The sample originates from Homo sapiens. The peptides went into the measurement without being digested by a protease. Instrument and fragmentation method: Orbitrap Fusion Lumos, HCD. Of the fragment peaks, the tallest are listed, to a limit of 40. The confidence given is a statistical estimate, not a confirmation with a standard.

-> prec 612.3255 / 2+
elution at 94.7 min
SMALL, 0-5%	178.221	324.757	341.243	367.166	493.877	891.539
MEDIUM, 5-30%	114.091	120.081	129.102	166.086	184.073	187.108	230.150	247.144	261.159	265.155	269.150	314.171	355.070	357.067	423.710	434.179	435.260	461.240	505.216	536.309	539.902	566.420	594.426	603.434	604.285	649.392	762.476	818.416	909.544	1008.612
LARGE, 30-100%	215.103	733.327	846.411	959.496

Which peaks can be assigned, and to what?
166.086: y1, 265.155: y2, 434.179: b4, 505.216: b5, 604.285: b6, 733.327: b7, 367.166: b7 2+, 846.411: b8, 423.710: b8 2+, 959.496: b9, 247.144: y2-H2O, 818.416: a8, 120.081: imm F

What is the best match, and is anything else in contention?
[Gln->pyro-Glu]-QHQGAVELLVF
Conf.: confident, 99%
Lower-ranked matches: none found

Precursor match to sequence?
The computed m/z is 612.3246; the error is therefore +1.5 ppm.

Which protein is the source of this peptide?
Sodium/hydrogen exchanger 9 (SLC9A9, Q8IVB4), residues 17 to 27.

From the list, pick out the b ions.
b4, b5, b6, b7, b8 and b9.

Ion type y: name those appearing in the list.
y1 and y2.